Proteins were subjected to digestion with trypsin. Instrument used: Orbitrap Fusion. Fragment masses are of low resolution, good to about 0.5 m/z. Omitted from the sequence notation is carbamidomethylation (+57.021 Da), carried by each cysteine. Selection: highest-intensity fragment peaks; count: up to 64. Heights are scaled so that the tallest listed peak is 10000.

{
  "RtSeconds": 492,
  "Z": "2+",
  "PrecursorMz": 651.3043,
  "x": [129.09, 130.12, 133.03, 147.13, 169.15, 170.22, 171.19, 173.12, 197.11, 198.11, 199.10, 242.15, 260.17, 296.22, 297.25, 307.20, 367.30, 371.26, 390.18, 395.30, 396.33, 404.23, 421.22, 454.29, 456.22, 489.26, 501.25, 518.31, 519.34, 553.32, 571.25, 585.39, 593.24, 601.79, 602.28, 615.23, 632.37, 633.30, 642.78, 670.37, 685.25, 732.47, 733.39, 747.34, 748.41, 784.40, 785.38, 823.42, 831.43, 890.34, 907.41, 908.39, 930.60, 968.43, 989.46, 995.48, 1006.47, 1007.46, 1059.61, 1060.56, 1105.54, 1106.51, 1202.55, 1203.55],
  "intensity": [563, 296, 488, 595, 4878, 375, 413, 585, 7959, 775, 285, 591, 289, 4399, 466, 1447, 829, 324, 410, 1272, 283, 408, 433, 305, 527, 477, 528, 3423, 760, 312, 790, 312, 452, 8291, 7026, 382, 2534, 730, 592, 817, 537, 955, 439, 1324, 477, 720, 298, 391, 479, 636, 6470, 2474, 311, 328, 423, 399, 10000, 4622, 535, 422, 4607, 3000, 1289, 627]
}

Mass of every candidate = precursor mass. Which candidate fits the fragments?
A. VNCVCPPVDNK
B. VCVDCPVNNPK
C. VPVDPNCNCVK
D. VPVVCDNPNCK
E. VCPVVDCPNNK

Answer D: VPVVCDNPNCK. Count the b and y ions that match: 4 for A, 5 for B, 8 for C, 19 for D and 8 for E.

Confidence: almost certain
Ion assignments: 1006.47 is y8; 601.79 is y10^2+; 197.11 is b2; 907.41 is y7; 169.15 is a2; 1007.46 is y8 iso1; 1105.54 is y9; 296.22 is b3; 518.31 is y4; 1106.51 is y9 iso1; 632.37 is y5; 908.39 is y7 iso1; 307.20 is y2; 747.34 is y6; 1202.55 is y10; 395.30 is b4; 367.30 is a4; 670.37 is b6; 519.34 is y4 iso1; 633.30 is y5 iso1; 784.40 is b7; 890.34 is y7-NH3; 1203.55 is y10 iso1; 147.13 is y1; 129.09 is y1-H2O; 501.25 is y4-NH3; 748.41 is y6 iso1; 421.22 is y3; 989.46 is y8-NH3; 404.23 is y3-NH3; 995.48 is b9; 615.23 is y5-NH3; 553.32 is y9^2+; 454.29 is y7^2+; 785.38 is b7 iso1; 396.33 is b4 iso1